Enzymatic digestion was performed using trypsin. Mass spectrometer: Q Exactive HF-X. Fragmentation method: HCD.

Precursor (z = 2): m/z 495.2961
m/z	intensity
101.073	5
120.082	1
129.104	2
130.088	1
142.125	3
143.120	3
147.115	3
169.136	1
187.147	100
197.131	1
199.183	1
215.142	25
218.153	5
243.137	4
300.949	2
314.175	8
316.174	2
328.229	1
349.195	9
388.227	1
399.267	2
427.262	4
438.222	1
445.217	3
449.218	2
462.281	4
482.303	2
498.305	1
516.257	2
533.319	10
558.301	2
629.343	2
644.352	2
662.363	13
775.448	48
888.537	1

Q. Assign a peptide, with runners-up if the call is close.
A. TILEALMAK (0.99)

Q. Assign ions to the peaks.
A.
147.115 y1
218.153 y2
349.195 y3
462.281 y4
533.319 y5
662.363 y6
775.448 y7
388.227 y7 2+
888.537 y8
215.142 b2
328.229 b3
129.104 y1-H2O
130.088 y1-NH3
644.352 y6-H2O
197.131 b2-H2O
187.147 a2
243.137 internal LE
314.175 internal LEA
316.174 internal ALM
427.262 internal ILEA
445.217 internal EALM

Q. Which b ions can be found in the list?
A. b2 and b3.

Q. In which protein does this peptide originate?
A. NAD(P)/FAD-dependent oxidoreductase (RAK27_01100, A0AAW9JRN5, Carnobacterium maltaromaticum), residues 112 to 120.